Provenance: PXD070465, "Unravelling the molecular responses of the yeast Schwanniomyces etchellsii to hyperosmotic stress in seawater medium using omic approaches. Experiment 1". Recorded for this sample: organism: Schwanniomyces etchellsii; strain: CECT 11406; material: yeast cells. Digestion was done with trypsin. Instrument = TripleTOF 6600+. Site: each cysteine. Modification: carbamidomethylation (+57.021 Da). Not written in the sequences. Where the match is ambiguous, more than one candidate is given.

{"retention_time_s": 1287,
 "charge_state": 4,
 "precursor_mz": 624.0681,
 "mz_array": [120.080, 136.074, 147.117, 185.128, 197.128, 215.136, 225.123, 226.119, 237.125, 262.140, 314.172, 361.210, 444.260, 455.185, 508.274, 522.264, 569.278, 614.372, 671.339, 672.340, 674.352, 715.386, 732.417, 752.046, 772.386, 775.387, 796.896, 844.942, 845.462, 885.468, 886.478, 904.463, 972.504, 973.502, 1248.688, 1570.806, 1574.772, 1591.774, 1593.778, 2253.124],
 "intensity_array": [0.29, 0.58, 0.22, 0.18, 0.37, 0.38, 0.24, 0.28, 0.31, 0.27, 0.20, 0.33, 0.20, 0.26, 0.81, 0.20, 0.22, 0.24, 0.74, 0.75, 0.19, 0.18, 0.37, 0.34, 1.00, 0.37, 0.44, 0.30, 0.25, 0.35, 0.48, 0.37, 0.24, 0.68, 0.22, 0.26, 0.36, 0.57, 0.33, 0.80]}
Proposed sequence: ELDDIAEKHKDQVSITYFVDK (prob. 0.90)
Calculated monoisotopic mass: 2492.2435 Da
Bond coverage: 8 of 20
Fragment annotation:
772.386 y6
508.274 y4
671.339 y5
136.074 Imm-Y
1591.774 b14-17
215.136 a2
885.468 y7
361.210 y3
120.080 Imm-F
262.140 y2
845.462 y14-18^2+
225.123 b2-18
972.504 y8
314.172 internal IAE
674.352 y17^3+
185.128 internal IA